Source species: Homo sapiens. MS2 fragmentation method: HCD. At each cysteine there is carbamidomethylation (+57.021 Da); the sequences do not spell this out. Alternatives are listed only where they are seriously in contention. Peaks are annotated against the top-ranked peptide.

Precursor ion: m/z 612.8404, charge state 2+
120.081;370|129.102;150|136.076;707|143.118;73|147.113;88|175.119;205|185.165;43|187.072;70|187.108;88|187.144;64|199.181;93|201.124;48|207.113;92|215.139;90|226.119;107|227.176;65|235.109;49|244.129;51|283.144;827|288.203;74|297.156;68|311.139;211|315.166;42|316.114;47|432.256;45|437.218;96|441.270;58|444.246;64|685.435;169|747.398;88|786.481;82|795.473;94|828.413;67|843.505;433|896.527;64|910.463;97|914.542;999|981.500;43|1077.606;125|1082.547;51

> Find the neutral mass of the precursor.
Result 1223.666 Da; calc: (m/z − 1.00728) × 2.

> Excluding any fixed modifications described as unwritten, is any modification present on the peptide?
No reportable modification.

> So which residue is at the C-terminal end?
The residue is arginine (R).

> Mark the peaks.
175.119	y1 +R
288.203	y2 +L
685.435	y6
786.481	y7 +T
843.505	y8 +G
914.542	y9 +A
1077.606	y10 +Y
311.139	b2 +FY
896.527	y9-H2O
283.144	a2
199.181	int(LL-CO)
207.113	int(YA-CO)
227.176	int(LL)
235.109	int(YA)
120.081	Imm-F
136.076	Imm-Y

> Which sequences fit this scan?
FYAGTGNLLLR (99%)